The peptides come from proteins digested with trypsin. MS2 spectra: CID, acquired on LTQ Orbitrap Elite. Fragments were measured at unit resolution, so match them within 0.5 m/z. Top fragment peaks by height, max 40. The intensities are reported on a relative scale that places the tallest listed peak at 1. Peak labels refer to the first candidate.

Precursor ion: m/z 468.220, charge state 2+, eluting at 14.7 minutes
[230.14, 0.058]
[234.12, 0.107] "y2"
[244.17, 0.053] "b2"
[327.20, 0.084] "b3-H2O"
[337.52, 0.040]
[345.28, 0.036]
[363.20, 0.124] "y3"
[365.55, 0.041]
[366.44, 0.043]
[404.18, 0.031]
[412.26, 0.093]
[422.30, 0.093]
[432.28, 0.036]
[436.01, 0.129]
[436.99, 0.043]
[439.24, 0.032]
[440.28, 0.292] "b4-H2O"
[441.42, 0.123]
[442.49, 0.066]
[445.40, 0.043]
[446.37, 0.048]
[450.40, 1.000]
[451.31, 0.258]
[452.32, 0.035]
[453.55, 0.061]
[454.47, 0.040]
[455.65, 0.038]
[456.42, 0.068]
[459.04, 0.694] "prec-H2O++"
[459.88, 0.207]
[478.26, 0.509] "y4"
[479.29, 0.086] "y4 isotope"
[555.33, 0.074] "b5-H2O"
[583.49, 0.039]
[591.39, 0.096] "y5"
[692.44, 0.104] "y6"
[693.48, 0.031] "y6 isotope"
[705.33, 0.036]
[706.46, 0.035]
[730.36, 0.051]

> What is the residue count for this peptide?
Number of residues: 8.

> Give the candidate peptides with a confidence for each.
{"ENTLDESK": "confident, 99%"}

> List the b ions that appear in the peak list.
b2.